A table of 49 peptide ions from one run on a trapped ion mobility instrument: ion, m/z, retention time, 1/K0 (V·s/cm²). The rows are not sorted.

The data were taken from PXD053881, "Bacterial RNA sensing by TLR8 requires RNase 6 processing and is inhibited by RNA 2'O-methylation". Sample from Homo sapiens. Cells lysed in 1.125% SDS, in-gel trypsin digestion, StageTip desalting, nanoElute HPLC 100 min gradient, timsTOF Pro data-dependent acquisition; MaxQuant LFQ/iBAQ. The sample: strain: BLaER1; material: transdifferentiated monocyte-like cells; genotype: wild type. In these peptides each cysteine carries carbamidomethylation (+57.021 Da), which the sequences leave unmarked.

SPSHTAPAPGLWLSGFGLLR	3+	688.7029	86.2	0.892
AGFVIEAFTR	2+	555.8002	69.7	0.874
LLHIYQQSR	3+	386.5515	20.0	0.715
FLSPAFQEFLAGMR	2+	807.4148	88.9	1.027
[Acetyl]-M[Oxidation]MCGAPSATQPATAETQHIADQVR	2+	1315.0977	59.2	1.333
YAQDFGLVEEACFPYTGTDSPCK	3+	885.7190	79.1	0.989
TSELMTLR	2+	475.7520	34.2	0.824
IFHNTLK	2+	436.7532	9.6	0.818
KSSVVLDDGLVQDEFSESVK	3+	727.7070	66.9	0.906
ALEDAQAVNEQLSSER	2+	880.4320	42.7	1.084
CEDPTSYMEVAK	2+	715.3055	43.4	0.991
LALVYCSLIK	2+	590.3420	71.1	0.924
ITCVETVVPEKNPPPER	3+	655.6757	32.5	0.867
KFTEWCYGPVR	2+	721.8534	45.0	0.988
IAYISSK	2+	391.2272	16.1	0.749
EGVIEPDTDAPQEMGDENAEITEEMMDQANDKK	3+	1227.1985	73.4	1.096
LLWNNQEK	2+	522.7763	30.9	0.854
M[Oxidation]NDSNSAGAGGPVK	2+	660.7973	6.6	0.912
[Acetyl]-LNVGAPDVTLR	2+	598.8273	65.0	0.894
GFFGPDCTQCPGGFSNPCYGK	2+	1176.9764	67.0	1.218
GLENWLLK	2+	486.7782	70.9	0.815
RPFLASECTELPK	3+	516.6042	40.2	0.817
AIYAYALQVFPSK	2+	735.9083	77.0	1.055
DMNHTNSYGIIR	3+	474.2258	29.2	0.778
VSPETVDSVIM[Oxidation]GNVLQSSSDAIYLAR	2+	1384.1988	86.1	1.401
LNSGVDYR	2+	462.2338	12.9	0.794
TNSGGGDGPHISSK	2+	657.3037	4.7	0.914
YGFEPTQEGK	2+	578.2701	23.8	0.881
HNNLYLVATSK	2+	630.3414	25.1	0.914
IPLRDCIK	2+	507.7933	19.6	0.854
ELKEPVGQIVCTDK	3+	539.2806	35.4	0.796
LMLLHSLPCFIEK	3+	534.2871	78.0	0.803
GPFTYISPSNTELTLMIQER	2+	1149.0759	85.8	1.253
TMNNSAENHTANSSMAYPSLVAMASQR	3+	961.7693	62.7	1.003
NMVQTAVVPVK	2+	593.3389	38.8	0.910
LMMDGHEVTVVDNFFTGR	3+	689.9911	80.5	0.870
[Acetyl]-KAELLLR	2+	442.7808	53.7	0.797
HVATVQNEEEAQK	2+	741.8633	6.7	0.995
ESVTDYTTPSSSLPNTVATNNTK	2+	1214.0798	53.2	1.254
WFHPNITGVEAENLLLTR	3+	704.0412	81.1	0.903
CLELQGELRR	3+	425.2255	30.7	0.749
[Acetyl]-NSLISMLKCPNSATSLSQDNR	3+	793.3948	64.1	0.919
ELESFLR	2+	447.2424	48.1	0.813
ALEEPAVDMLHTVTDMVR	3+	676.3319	85.8	0.860
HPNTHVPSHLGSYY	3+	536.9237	24.7	0.803
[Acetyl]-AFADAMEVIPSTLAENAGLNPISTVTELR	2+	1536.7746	95.2	1.461
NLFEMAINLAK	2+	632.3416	86.9	0.960
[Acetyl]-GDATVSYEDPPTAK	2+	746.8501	29.3	0.982
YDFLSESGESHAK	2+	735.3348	31.1	1.033